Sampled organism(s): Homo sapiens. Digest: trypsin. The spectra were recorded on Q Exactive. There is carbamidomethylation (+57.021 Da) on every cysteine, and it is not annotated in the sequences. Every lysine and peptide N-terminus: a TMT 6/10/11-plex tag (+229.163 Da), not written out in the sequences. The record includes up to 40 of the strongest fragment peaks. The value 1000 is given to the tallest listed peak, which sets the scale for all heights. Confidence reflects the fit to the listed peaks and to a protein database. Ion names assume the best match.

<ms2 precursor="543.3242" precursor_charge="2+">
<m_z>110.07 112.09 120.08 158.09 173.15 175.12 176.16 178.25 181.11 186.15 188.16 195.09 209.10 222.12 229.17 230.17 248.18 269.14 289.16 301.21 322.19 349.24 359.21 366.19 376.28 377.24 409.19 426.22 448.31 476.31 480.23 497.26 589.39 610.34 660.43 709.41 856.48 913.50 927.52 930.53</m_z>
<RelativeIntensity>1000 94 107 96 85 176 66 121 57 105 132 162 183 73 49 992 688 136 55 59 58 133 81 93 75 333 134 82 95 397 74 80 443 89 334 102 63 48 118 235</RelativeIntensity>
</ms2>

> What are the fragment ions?
175.12 (y1 +R) | 289.16 (y3 +GG) | 426.22 (y4 +H) | 497.26 (y5 +A) | 610.34 (y6 +L) | 709.41 (y7 +V) | 377.24 (b1 +F) | 476.31 (b2 +V) | 589.39 (b3 +L) | 660.43 (b4 +A) | 158.09 (y1-17) | 409.19 (y4-17) | 480.23 (y5-17) | 349.24 (a1) | 448.31 (a2) | 181.11 (AH-28 internal) | 195.09 (HG internal) | 209.10 (AH internal) | 322.19 (LAH internal) | 110.07 (imm(H)) | 112.09 (imm(R-17)) | 120.08 (imm(F)) | 230.17 (intact tag)

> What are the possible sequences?
1. FVLAHGGR (99%)

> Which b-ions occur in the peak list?
b1, b2, b3 and b4.

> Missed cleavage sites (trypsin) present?
Zero missed sites.

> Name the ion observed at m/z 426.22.
m/z 426.22 is labelled y4, which refers to the last 4 residues (HGGR), charge 1+.